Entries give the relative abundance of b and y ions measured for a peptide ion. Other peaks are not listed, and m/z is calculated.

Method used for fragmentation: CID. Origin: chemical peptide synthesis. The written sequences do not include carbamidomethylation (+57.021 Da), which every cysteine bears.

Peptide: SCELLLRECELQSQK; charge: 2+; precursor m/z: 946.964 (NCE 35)
275.171 (11) [y2], 362.203 (294) [y3], 377.113 (87) [b3], 446.713 (4) [y7^2], 490.197 (244) [b4], 490.262 (244) [y4], 501.258 (9) [b8^2], 581.273 (14) [b9^2],
589.285 (16) [y9^2], 603.281 (458) [b5], 603.346 (458) [y5], 645.794 (50) [b10^2], 645.827 (50) [y10^2], 702.336 (97) [b11^2], 702.369 (97) [y11^2], 716.365 (82) [b6],
732.389 (160) [y6], 758.911 (296) [y12^2], 766.366 (63) [b12^2], 809.882 (53) [b13^2], 823.433 (86) [y13^2], 872.466 (321) [b7], 873.911 (139) [b14^2], 892.419 (257) [y7],
903.448 (232) [y14^2], 1001.508 (310) [b8], 1021.462 (150) [y8], 1161.539 (257) [b9], 1177.563 (330) [y9], 1290.582 (999) [b10], 1290.647 (999) [y10], 1403.666 (894) [b11],
1403.731 (894) [y11], 1516.815 (30) [y12], 1531.724 (833) [b12], 1618.756 (269) [b13], 1645.858 (25) [y13], 1746.815 (176) [b14]

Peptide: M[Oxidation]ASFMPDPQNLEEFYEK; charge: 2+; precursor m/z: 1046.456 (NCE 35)
306.112 (4) [b3], 439.219 (45) [y3], 453.180 (29) [b4], 536.253 (11) [y8^2], 584.221 (221) [b5], 586.287 (87) [y4], 600.283 (8) [y9^2], 648.809 (12) [y10^2],
681.273 (11) [b6], 706.322 (10) [y11^2], 715.330 (67) [y5], 754.849 (179) [y12^2], 796.300 (96) [b7], 820.369 (58) [y13^2], 844.372 (93) [y6], 893.903 (64) [y14^2],
937.419 (85) [y15^2], 957.456 (57) [y7], 1021.412 (27) [b9], 1071.499 (53) [y8], 1135.455 (14) [b10], 1199.558 (7) [y9], 1248.539 (42) [b11], 1296.611 (315) [y10],
1377.581 (43) [b12], 1411.638 (35) [y11], 1506.624 (29) [b13], 1508.690 (999) [y12], 1639.731 (105) [y13], 1653.692 (25) [b14], 1786.799 (28) [y14], 1816.756 (26) [b15],
1873.831 (15) [y15], 1945.798 (8) [b16]

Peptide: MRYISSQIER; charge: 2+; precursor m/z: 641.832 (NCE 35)
288.149 (183) [b2], 304.162 (34) [y2], 326.168 (5) [b5^2], 360.188 (4) [y6^2], 417.246 (74) [y3], 451.212 (60) [b3], 490.255 (16) [b8^2], 498.261 (9) [y8^2],
545.304 (52) [y4], 554.776 (20) [b9^2], 564.296 (146) [b4], 576.312 (129) [y9^2], 651.328 (52) [b5], 719.368 (555) [y6], 738.360 (48) [b6], 832.452 (370) [y7],
866.419 (310) [b7], 979.503 (259) [b8], 995.516 (999) [y8], 1108.546 (779) [b9], 1151.617 (1) [y9]

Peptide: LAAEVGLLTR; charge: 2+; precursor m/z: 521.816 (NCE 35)
175.119 (30) [y1], 185.128 (139) [b2], 256.166 (78) [b3], 276.167 (219) [y2], 280.182 (1) [y5^2], 329.716 (12) [y6^2], 385.208 (202) [b4], 389.251 (228) [y3],
394.237 (74) [y7^2], 429.756 (126) [y8^2], 465.274 (27) [y9^2], 484.277 (425) [b5], 502.335 (136) [y4], 541.298 (73) [b6], 559.356 (999) [y5], 654.382 (167) [b7],
658.425 (462) [y6], 767.466 (196) [b8], 787.467 (215) [y7], 858.504 (597) [y8], 868.514 (54) [b9], 929.541 (60) [y9]

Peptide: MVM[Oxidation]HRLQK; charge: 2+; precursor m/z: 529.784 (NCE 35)
231.116 (38) [b2], 275.171 (131) [y2], 336.159 (47) [b5^2], 341.211 (120) [y5^2], 388.255 (23) [y3], 414.729 (589) [y6^2], 456.731 (356) [b7^2], 464.263 (110) [y7^2],
515.211 (999) [b4], 544.357 (171) [y4], 671.312 (271) [b5], 681.415 (444) [y5], 784.396 (358) [b6], 828.451 (163) [y6], 912.454 (161) [b7], 927.519 (47) [y7]

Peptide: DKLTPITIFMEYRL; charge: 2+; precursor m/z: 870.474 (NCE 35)
244.129 (3) [b2], 288.203 (4) [y2], 357.213 (44) [b3], 385.226 (6) [b7^2], 451.266 (72) [y3], 458.261 (188) [b4], 486.255 (4) [y7^2], 515.303 (5) [b9^2],
555.314 (10) [b5], 580.309 (35) [y4], 593.320 (5) [y9^2], 641.847 (25) [y10^2], 645.344 (11) [b11^2], 668.398 (37) [b6], 692.371 (29) [y11^2], 711.349 (70) [y5],
726.876 (26) [b12^2], 748.913 (33) [y12^2], 769.445 (32) [b7], 804.926 (245) [b13^2], 812.960 (234) [y13^2], 858.418 (133) [y6], 882.529 (26) [b8], 971.502 (81) [y7],
1029.598 (30) [b9], 1072.550 (144) [y8], 1160.638 (18) [b10], 1185.634 (31) [y9], 1282.686 (999) [y10], 1289.681 (64) [b11], 1383.734 (258) [y11], 1452.744 (12) [b12],
1496.818 (104) [y12], 1608.845 (1) [b13]